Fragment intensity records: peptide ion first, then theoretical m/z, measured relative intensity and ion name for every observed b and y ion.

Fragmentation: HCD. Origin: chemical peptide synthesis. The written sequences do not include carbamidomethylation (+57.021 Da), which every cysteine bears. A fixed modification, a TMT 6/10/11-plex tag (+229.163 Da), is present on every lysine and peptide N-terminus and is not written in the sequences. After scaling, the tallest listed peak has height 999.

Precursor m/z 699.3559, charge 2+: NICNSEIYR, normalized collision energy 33
175.1190(999) "y1"
338.1823(160) "y2"
344.2131(729) "b1"
451.2664(430) "y3"
457.2972(320) "b2"
580.3090(40) "y4"
617.3278(160) "b3"
667.3409(80) "y5"
731.3708(160) "b4"
781.3839(80) "y6"
818.4028(120) "b5"
941.4146(190) "y7"
947.4454(509) "b6"
1054.4987(150) "y8"
1060.5294(230) "b7"
1223.5928(90) "b8"

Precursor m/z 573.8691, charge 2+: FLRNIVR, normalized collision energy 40
175.1190(999) "y1"
274.1874(43) "y2"
377.2386(97) "b1"
380.7370(86) "b4 2+"
385.7534(21) "y6 2+"
437.2790(75) "b5 2+"
486.8132(64) "b6 2+"
490.3227(97) "b2"
501.3144(86) "y4"
646.4238(43) "b3"
760.4667(75) "b4"
873.5508(97) "b5"

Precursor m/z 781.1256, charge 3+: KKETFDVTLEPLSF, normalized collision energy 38
166.0863(280) "y1"
253.1183(280) "y2"
366.2024(20) "y3"
463.2551(100) "y4"
472.8466(20) "b2 2+"
537.3679(80) "b3 2+"
587.4281(40) "b1"
587.8918(50) "b4 2+"
661.4260(40) "b5 2+"
718.9395(999) "b6 2+"
768.4736(280) "b7 2+"
818.9975(490) "b8 2+"
875.5396(170) "b9 2+"
940.0609(250) "b10 2+"
988.5872(50) "b11 2+"
1436.8716(20) "b6"

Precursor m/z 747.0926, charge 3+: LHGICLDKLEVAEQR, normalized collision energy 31
175.1190(320) "y1"
303.1775(809) "y2"
343.2543(480) "b1"
405.7283(40) "b5 2+"
432.2201(20) "y3"
480.3132(210) "b2"
503.2572(60) "y4"
537.3347(100) "b3"
601.3588(999) "y8 2+"
602.3256(190) "y5"
650.4187(90) "b4"
658.8722(70) "y9 2+"
698.4128(130) "b8 2+"
715.4142(539) "y10 2+"
731.3682(80) "y6"
754.9548(120) "b9 2+"
795.4296(160) "y11 2+"
810.4493(50) "b5"
819.4761(330) "b10 2+"
844.4523(90) "y7"
851.9716(50) "y12 2+"
869.0103(180) "b11 2+"
880.4824(450) "y13 2+"
904.5289(230) "b12 2+"
923.5334(40) "b6"
949.0118(699) "y14 2+"
969.0502(819) "b13 2+"
1033.0795(320) "b14 2+"
1038.5604(400) "b7"
1201.7102(50) "y8"

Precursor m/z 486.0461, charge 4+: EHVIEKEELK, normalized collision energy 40
245.1835(10) "y2 2+"
248.6395(390) "b2 2+"
298.1737(160) "b3 2+"
354.7157(30) "b4 2+"
359.2128(519) "b1"
374.2261(20) "y4 2+"
376.2757(869) "y1"
398.9131(50) "b6 3+"
419.2370(30) "b5 2+"
441.9273(20) "b7 3+"
489.3598(210) "y2"
496.2717(999) "b2"
552.8551(160) "y5 2+"
595.3401(170) "b3"
617.3764(260) "y6 2+"
618.4024(110) "y3"
662.3873(10) "b7 2+"
673.9184(180) "y7 2+"
723.4526(20) "y8 2+"
726.9086(10) "b8 2+"
747.4450(50) "y4"

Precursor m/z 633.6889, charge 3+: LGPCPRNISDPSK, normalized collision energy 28
280.6839(10) "y3 2+"
343.2543(30) "b1"
376.2757(20) "y1"
400.2757(20) "b2"
455.7602(20) "b6 2+"
512.7816(10) "b7 2+"
560.3605(500) "y3"
612.8397(10) "b9 2+"
621.8538(30) "y9 2+"
657.3591(30) "b4"
670.3531(999) "b10 2+"
675.3875(10) "y4"
750.3955(20) "y11 2+"
762.4195(20) "y5"
778.9062(50) "y12 2+"

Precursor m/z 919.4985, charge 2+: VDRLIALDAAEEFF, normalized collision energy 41
166.0863(80) "y1"
313.1547(80) "y2"
329.2386(30) "b1"
444.2656(70) "b2"
505.8316(60) "b7 2+"
563.3451(999) "b8 2+"
598.8636(320) "b9 2+"
600.3667(50) "b3"
634.3822(280) "b10 2+"
698.9035(280) "b11 2+"
713.4507(20) "b4"
763.4248(50) "b12 2+"
826.5348(30) "b5"
897.5719(30) "b6"
1125.6830(170) "b8"
1196.7201(30) "b9"
1396.7998(30) "b11"

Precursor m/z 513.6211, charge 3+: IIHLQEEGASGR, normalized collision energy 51
175.1190(130) "y1"
232.1404(40) "y2"
297.2023(60) "b3 2+"
319.1725(50) "y3"
343.2543(999) "b1"
390.2096(30) "y4"
447.2310(150) "y5"
456.3383(789) "b2"
576.2736(70) "y6"
593.3973(140) "b3"
705.3162(40) "y7"
833.3748(20) "y8"

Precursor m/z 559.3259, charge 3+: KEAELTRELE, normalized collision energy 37
148.0604(160) "y1"
261.1445(90) "y2"
294.2177(80) "b1 2+"
358.7390(270) "b2 2+"
394.2575(120) "b3 2+"
458.7788(470) "b4 2+"
515.3209(330) "b5 2+"
546.2882(30) "y4"
565.8447(230) "b6 2+"
587.4281(20) "b1"
647.3359(70) "y5"
760.4199(999) "y6"
889.4625(40) "y7"
916.5504(10) "b4"
960.4996(110) "y8"
1029.6345(10) "b5"
1089.5422(90) "y9"

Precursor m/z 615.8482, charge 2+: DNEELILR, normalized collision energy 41
175.1190(699) "y1"
288.2030(100) "y2"
345.1971(180) "b1"
401.2871(50) "y3"
459.2401(130) "b2"
514.3712(180) "y4"
588.2827(370) "b3"
643.4138(110) "y5"
717.3253(999) "b4"
772.4564(40) "y6"
830.4093(519) "b5"
886.4993(230) "y7"
943.4934(100) "b6"

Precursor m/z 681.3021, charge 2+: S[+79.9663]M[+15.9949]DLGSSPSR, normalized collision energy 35
175.1190(450) "y1"
262.1510(50) "y2"
359.2037(350) "y3"
397.1686(330) "b1"
446.2358(190) "y4"
533.2678(90) "y5"
590.2892(330) "y6"
659.2309(230) "b3"
703.3734(999) "y7"
818.4003(220) "y8"
965.4357(70) "y9"